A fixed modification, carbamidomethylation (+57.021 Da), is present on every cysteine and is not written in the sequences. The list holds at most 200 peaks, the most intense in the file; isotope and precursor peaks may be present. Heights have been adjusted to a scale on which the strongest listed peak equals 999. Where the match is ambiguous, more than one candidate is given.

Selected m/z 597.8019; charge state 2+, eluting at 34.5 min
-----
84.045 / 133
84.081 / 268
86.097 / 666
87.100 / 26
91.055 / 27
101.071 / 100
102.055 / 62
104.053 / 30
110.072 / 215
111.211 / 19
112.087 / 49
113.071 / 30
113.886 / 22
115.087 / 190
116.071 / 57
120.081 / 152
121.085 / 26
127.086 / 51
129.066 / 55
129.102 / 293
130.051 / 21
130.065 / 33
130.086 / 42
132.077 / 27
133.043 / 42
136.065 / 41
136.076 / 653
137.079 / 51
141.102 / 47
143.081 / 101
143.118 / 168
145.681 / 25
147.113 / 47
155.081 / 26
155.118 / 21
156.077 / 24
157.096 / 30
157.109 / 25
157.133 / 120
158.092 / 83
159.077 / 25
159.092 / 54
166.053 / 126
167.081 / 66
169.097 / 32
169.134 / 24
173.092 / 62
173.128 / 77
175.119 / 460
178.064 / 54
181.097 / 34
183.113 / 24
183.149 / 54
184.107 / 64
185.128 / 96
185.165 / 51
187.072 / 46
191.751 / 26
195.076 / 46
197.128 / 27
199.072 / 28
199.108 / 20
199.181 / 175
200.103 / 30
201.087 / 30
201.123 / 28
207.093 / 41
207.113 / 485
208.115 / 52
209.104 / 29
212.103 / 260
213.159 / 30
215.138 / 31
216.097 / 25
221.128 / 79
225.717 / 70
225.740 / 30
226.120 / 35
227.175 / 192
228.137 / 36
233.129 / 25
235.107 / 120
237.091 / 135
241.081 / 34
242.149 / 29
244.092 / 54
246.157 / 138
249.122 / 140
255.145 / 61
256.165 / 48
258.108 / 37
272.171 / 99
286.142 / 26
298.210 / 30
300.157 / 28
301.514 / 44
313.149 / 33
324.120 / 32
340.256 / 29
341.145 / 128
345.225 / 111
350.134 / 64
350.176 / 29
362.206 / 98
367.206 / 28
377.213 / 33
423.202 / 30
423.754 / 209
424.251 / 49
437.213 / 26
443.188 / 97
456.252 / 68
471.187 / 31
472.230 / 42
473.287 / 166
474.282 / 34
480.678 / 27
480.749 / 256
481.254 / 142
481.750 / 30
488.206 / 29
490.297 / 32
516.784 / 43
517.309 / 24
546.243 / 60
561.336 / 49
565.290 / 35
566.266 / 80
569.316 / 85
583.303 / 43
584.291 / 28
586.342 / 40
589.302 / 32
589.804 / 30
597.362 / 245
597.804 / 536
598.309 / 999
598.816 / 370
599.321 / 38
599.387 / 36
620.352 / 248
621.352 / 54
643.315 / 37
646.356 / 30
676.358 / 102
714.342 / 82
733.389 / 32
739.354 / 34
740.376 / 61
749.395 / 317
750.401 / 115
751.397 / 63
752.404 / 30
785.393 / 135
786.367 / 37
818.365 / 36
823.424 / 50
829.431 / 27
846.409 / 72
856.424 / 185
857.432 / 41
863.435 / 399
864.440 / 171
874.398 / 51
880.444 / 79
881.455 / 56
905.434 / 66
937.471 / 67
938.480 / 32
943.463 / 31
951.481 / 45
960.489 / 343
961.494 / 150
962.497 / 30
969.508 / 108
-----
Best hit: AYPNEFQVAR (secure)
Modifications: none
Precursor error: +5.3 ppm
Intensity explained: 36%
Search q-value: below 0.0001
Observed mass: 1193.589 Da
Order not shown by the fragments: A1-Y2
Explained peaks:
| m/z | ion |
|---|---|
| 84.045 | Imm-E-H2O |
| 101.071 | Imm-Q |
| 102.055 | Imm-E |
| 112.087 | Imm-R-NH3 |
| 120.081 | Imm-F |
| 121.085 | Imm-F M+1 |
| 136.076 | Imm-Y |
| 137.079 | Imm-Y M+1 |
| 157.109 | y1-H2O |
| 158.092 | y1-NH3 |
| 175.119 | y1 |
| 207.113 | a2 |
| 208.115 | a2 M+1 |
| 235.107 | b2 |
| 246.157 | y2 |
| 341.145 | internal-PNE |
| 345.225 | y3 |
| 473.287 | y4 |
| 480.749 | y8++ |
| 481.254 | y8++ M+1 |
| 597.804 | prec++ |
| 620.352 | y5 |
| 621.352 | y5 M+1 |
| 749.395 | y6 |
| 750.401 | y6 M+1 |
| 751.397 | y6 M+2 |
| 752.404 | y6 M+3 |
| 846.409 | y7-NH3 |
| 863.435 | y7 |
| 864.440 | y7 M+1 |
| 943.463 | y8-NH3 |
| 960.489 | y8 |
| 961.494 | y8 M+1 |
| 962.497 | y8 M+2 |

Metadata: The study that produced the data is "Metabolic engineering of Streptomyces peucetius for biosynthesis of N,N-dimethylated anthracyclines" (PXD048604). Biological source: Streptomyces peucetius subsp. caesius. The protease here was trypsin. Spectra from Q Exactive HF, fragmentation method HCD.